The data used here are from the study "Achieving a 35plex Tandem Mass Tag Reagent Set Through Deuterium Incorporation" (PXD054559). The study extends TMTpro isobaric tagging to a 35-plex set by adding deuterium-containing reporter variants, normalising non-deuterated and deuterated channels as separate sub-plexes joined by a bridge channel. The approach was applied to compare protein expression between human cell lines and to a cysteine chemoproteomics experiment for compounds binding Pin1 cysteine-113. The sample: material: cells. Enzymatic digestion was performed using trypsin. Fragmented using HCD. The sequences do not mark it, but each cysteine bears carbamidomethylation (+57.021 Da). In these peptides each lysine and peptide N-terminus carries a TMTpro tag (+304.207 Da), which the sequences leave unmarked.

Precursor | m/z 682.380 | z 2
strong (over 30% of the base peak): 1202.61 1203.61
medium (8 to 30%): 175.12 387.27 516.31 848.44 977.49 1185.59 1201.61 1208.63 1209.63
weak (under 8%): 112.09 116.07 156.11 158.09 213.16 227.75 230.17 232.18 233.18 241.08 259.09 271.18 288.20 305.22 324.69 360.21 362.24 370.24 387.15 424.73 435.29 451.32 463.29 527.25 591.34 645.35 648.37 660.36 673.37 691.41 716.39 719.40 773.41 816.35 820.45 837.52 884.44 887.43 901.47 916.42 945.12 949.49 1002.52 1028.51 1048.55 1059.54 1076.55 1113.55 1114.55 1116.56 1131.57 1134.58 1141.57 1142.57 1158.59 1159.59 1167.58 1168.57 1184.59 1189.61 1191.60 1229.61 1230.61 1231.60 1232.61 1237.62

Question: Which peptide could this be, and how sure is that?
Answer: GTQGAEEVLR - secure, 99%

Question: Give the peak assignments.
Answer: R-NH3 immonium 112.09; y1-NH3 158.09; y1 175.12; y2-NH3 271.18; y2 288.20; tag ion 305.22; b1 362.24; y3-NH3 370.24; GAEE internal 387.15; y3 387.27; a2 435.29; b2 463.29; y4 516.31; b3 591.34; y5 645.35; b4 648.37; precursor-H2O^2 673.37; a5 691.41; y6 716.39; b5 719.40; y7 773.41; a6 820.45; b6 848.44; y8-NH3 884.44; y8 901.47; a7 949.49; b7 977.49; y9 1002.52; b8-NH3 1059.54; b8 1076.55

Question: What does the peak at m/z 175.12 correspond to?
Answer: The ion y1 gives the peak at m/z 175.12; it corresponds to the last residue (R), charge 1+.

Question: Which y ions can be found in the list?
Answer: y1, y2, y3, y4, y5, y6, y7, y8 and y9.

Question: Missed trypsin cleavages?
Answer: The peptide contains none.